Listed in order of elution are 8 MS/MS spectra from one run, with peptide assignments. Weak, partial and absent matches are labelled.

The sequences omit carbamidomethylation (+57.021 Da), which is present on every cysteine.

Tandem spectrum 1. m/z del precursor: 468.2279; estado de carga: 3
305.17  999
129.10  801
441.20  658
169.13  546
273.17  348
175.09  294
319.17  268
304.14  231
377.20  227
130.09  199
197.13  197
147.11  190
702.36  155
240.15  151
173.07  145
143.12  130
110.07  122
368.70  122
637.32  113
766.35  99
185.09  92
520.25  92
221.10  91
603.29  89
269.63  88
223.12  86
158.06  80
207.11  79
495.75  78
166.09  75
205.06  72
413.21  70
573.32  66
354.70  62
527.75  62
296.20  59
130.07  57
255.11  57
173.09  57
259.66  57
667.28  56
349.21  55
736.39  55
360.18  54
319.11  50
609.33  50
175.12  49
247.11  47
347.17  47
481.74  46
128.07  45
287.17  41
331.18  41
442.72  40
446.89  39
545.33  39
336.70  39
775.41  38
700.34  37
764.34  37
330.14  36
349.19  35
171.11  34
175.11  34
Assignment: M[Oxidation]RHPVVMGNW[Dioxidation]K
Confidence: 0.80
Other contenders: M[Oxidation]RHPVVM[Dioxidation]GNWK, 0.10
Explained peaks (first sequence):
* 110.07 = immonium H
* 129.10 = y1-H2O
* 130.09 = y1-NH3
* 147.11 = y1
* 221.10 = b3++
* 240.15 = b2-CH4SO
* 269.63 = b4++
* 296.20 = PVV internal
* 304.14 = b2
* 319.17 = b5++
* 347.17 = y2-H2O
* 368.70 = b6++
* 377.20 = b3-CH4SO
* 413.21 = a3
* 441.20 = b3
* 446.89 = precursor-CH4SO+++
* 481.74 = y8++
* 573.32 = b5-CH4SO
* 609.33 = a5
* 637.32 = b5
* 667.28 = y5
* 736.39 = b6
* 766.35 = y6

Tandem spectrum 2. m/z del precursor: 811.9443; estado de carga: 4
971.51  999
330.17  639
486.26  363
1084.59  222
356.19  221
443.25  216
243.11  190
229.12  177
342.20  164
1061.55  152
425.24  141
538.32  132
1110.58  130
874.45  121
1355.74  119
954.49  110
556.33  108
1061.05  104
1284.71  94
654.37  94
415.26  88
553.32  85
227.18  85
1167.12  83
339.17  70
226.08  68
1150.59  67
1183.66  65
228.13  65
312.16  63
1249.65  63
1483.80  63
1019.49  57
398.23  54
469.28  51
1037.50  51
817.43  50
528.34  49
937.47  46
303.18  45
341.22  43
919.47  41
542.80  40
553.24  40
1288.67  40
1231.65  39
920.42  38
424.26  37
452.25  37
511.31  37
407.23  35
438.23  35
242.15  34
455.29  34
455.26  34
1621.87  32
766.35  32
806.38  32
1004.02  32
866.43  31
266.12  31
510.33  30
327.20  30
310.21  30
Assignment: TLDLLLNQLVNVASEHQATVLPGYTHLQR selected as M+1
Confidence: 0.90
Explained peaks:
* 227.18 = LL internal
* 228.13 = LN internal
* 229.12 = LD internal
* 242.15 = QL internal
* 243.11 = NQ internal
* 266.12 = HQ internal
* 303.18 = y2
* 310.21 = VLP internal
* 312.16 = b3-H2O
* 327.20 = LVN internal
* 330.17 = b3
* 341.22 = LLN internal
* 342.20 = LDL internal
* 356.19 = LNQ internal
* 415.26 = a4
* 425.24 = b4-H2O
* 443.25 = b4
* 455.26 = NQLV internal
* 455.29 = LDLL internal
* 469.28 = LLNQ internal
* 486.26 = y8++
* 528.34 = a5
* 538.32 = b5-H2O
* 542.80 = y9++
* 553.32 = y4
* 556.33 = b5
* 654.37 = y5
* 817.43 = y6
* 874.45 = y7
* 954.49 = y17++
* 971.51 = y8
* 1004.02 = y18++
* 1061.05 = y19++
* 1061.55 = y19++ isotope
* 1084.59 = y9
* 1110.58 = y20++
* 1167.12 = y21++
* 1183.66 = y10
* 1284.71 = y11
* 1355.74 = y12
* 1483.80 = y13

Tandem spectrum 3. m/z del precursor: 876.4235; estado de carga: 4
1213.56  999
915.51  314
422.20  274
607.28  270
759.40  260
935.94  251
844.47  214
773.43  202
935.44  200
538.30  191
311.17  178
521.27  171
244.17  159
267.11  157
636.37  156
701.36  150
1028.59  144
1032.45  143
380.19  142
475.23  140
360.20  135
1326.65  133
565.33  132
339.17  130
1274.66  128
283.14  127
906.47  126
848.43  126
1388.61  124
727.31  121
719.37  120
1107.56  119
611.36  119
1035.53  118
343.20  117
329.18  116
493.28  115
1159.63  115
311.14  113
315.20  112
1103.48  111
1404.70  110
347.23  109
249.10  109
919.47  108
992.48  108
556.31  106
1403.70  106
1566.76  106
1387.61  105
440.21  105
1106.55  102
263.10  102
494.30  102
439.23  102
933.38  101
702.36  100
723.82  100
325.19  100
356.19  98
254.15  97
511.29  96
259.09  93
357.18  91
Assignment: QVQTVYFAFDNSTISSEYEDM[Oxidation]LAAHAAFLSK selected as M+3
Confidence: 0.85
Other contenders: anything else, 0.15
Explained peaks:
* 311.17 = VQT-H2O internal
* 329.18 = VQT internal
* 339.17 = b3-NH3
* 347.23 = y3
* 356.19 = b3
* 439.23 = b4-H2O
* 440.21 = b4-NH3
* 494.30 = y4
* 538.30 = b5-H2O
* 556.31 = b5
* 565.33 = y5
* 636.37 = y6
* 701.36 = b6-H2O
* 719.37 = b6
* 773.43 = y7
* 844.47 = y8
* 848.43 = b7-H2O
* 915.51 = y9
* 919.47 = b8-H2O
* 1028.59 = y10

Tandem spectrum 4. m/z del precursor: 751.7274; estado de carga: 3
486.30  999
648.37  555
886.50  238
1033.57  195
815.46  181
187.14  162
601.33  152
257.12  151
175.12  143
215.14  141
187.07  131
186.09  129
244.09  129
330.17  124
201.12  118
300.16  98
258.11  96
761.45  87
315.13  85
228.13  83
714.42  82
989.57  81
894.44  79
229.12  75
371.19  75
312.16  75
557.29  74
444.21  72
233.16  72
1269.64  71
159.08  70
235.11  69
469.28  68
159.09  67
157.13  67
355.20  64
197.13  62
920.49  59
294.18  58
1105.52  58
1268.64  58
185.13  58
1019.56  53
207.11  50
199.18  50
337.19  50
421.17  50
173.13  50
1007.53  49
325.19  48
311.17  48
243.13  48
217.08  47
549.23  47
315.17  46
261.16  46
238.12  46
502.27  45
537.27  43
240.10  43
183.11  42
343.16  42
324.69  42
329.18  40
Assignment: ITDAGVYAADQLFATLDPTLR selected as M+2
Confidence: 0.99
Explained peaks:
* 159.08 = DA-CO internal
* 175.12 = y1
* 187.07 = DA internal
* 187.14 = a2
* 197.13 = b2-H2O
* 201.12 = LD-CO internal
* 207.11 = YA-CO internal
* 215.14 = b2
* 217.08 = TD internal
* 228.13 = AGV internal
* 229.12 = LD internal
* 233.16 = LF-CO internal
* 235.11 = YA internal
* 244.09 = DQ internal
* 258.11 = AAD internal
* 261.16 = LF internal
* 312.16 = b3-H2O
* 315.13 = ADQ internal
* 330.17 = b3
* 343.16 = DAGV internal
* 421.17 = YAAD internal
* 469.28 = y4-NH3
* 486.30 = y4
* 557.29 = b6
* 601.33 = y5
* 714.42 = y6
* 815.46 = y7
* 886.50 = y8
* 1033.57 = y9
* 1105.52 = b11

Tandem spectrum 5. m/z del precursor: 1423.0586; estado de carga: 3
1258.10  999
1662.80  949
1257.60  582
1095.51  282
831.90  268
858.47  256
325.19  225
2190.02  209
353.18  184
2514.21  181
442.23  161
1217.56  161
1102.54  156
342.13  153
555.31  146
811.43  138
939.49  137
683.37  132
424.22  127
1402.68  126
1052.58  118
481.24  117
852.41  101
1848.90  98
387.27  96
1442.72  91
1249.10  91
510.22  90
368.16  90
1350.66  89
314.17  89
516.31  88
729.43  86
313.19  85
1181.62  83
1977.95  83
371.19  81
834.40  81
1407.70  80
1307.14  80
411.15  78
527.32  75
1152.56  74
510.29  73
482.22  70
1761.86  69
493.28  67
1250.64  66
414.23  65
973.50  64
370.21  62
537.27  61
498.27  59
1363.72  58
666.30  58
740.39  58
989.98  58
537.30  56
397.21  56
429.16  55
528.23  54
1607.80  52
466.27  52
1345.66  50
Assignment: AGLAELQQQIESIALSVPNLPDESVPYGKDEDENVEVLR selected as M+2
Confidence: 0.99
Explained peaks:
* 313.19 = b4
* 314.17 = LAE internal
* 325.19 = PNL internal
* 342.13 = PDE internal
* 353.18 = ELQ-H2O internal
* 370.21 = LQQ internal
* 371.19 = ELQ internal
* 387.27 = y3
* 414.23 = a5
* 424.22 = b5-H2O
* 429.16 = PDES internal
* 442.23 = b5
* 498.27 = LQQQ internal
* 516.31 = y4
* 527.32 = a6
* 528.23 = PDESV internal
* 537.27 = PNLPD internal
* 537.30 = b6-H2O
* 555.31 = b6
* 683.37 = b7
* 729.43 = y6
* 811.43 = b8
* 831.90 = y14++
* 858.47 = y7
* 939.49 = b9
* 973.50 = y8
* 1052.58 = b10
* 1095.51 = y19++
* 1102.54 = y9
* 1181.62 = b11
* 1217.56 = y10
* 1249.10 = y22-NH3++
* 1250.64 = b12-H2O
* 1257.60 = y22++
* 1258.10 = y22++ isotope
* 1307.14 = y23++
* 1345.66 = y11
* 1350.66 = y24++
* 1363.72 = b13-H2O
* 1402.68 = y12
* 1442.72 = y26++
* 1662.80 = y14
* 1761.86 = y15
* 1848.90 = y16
* 1977.95 = y17
* 2190.02 = y19
* 2514.21 = y22

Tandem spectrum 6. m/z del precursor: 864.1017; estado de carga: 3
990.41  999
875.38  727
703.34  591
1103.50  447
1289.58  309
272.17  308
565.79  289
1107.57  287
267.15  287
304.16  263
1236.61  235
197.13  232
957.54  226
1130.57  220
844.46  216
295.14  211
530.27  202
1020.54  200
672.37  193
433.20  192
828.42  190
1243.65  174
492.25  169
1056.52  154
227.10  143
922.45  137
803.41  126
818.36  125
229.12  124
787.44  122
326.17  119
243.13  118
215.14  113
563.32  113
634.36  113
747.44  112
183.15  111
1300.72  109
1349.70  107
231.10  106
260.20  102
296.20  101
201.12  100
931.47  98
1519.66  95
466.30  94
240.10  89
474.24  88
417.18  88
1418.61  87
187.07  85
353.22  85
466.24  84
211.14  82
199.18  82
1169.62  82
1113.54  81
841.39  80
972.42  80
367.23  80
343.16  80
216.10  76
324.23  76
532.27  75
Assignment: DTKFPVVGLITEWIDGDGNVEER selected as M+1
Confidence: 0.99
Explained peaks:
* 197.13 = PV internal
* 201.12 = ID-CO internal
* 215.14 = IT internal
* 229.12 = ID internal
* 231.10 = TE internal
* 296.20 = PVV internal
* 304.16 = y2
* 343.16 = NVE internal
* 353.22 = PVVG internal
* 417.18 = TEW internal
* 433.20 = y3
* 466.30 = PVVGL internal
* 474.24 = b4-H2O
* 492.25 = b4
* 532.27 = y4
* 703.34 = y6
* 787.44 = b7
* 818.36 = y7
* 844.46 = b8
* 875.38 = y8
* 957.54 = b9
* 990.41 = y9
* 1103.50 = y10
* 1289.58 = y11
* 1300.72 = b12
* 1418.61 = y12
* 1519.66 = y13

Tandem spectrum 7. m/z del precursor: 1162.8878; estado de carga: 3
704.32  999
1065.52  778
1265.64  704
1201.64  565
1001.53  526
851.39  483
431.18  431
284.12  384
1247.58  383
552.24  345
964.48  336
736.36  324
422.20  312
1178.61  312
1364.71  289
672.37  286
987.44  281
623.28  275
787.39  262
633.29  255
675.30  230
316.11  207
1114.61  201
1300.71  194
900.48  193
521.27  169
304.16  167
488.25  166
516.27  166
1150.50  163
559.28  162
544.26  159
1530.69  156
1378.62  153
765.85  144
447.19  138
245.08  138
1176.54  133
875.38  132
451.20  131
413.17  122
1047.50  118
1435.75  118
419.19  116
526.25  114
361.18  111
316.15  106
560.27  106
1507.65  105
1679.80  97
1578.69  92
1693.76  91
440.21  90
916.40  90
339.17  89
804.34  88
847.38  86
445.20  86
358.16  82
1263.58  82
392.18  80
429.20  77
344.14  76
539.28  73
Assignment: SIDDIPKDYEAPDAYLDEAVSITIDLATM[Oxidation]ER selected as M+1
Confidence: 0.99
Explained peaks:
* 245.08 = DE internal
* 284.12 = APD internal
* 304.16 = y2
* 316.11 = DEA internal
* 316.15 = b3
* 344.14 = IDD internal
* 358.16 = LDE internal
* 392.18 = YLD internal
* 413.17 = b4-H2O
* 429.20 = LDEA internal
* 431.18 = b4
* 447.19 = PDAY internal
* 451.20 = y3
* 488.25 = y4-CH4SO
* 516.27 = a5
* 526.25 = b5-H2O
* 544.26 = b5
* 552.24 = y4
* 559.28 = y5-CH4SO
* 560.27 = PDAYL internal
* 623.28 = y5
* 633.29 = PKDYE internal
* 672.37 = y6-CH4SO
* 675.30 = PDAYLD internal
* 704.32 = PKDYEA internal
* 736.36 = y6
* 765.85 = b14++
* 787.39 = y7-CH4SO
* 847.38 = b15++
* 851.39 = y7
* 900.48 = y8-CH4SO
* 964.48 = y8
* 1001.53 = y9-CH4SO
* 1047.50 = b9
* 1065.52 = y9
* 1114.61 = y10-CH4SO
* 1176.54 = b10
* 1178.61 = y10
* 1201.64 = y11-CH4SO
* 1247.58 = b11
* 1265.64 = y11
* 1300.71 = y12-CH4SO
* 1364.71 = y12
* 1435.75 = y13
* 1530.69 = b14
* 1679.80 = y15
* 1693.76 = b15

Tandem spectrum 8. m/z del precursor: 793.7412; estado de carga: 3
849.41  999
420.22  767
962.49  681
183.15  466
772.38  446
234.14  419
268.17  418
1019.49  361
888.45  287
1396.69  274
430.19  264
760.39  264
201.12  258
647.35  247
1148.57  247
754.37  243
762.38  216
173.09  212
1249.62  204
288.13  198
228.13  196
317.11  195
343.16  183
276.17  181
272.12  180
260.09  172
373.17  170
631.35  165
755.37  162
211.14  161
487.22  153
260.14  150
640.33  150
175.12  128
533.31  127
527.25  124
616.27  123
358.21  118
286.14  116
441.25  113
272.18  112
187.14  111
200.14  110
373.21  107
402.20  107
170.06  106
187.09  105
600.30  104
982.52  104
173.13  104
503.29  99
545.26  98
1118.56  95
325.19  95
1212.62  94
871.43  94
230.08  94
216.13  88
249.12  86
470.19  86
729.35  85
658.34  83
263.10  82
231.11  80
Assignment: ATLSGDLNPIFTWLSDNIWSK selected as M+1
Confidence: 0.99
Explained peaks:
* 173.09 = b2
* 173.13 = LS-CO internal
* 183.15 = PI-CO internal
* 200.14 = LN-CO internal
* 201.12 = LS internal
* 211.14 = PI internal
* 216.13 = y2-H2O
* 228.13 = LN internal
* 230.08 = DN internal
* 231.11 = FT-H2O internal
* 234.14 = y2
* 249.12 = FT internal
* 260.09 = SGD internal
* 260.14 = TW-CO internal
* 268.17 = b3-H2O
* 286.14 = GDL internal
* 288.13 = TW internal
* 317.11 = SDN internal
* 325.19 = LNP internal
* 343.16 = DLN internal
* 358.21 = PIF internal
* 373.17 = LSGD internal
* 373.21 = b4
* 420.22 = y3
* 430.19 = LSDN internal
* 527.25 = b6-H2O
* 533.31 = y4
* 545.26 = b6
* 640.33 = b7-H2O
* 647.35 = y5
* 658.34 = b7
* 754.37 = b8-H2O
* 762.38 = y6
* 772.38 = b8
* 849.41 = y7
* 962.49 = y8
* 982.52 = b10
* 1148.57 = y9
* 1212.62 = b12-H2O
* 1249.62 = y10
* 1396.69 = y11

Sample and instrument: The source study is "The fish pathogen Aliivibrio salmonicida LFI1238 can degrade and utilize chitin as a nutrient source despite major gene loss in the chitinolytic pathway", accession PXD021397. Sample from Aliivibrio salmonicida LFI1238. Sample details: strain: LFI1238; medium: minimal medium with 1% beta-chitin as sole carbon source; time: mid-exponential phase. Protease used: trypsin. Instrument = Q Exactive; fragmentation = HCD.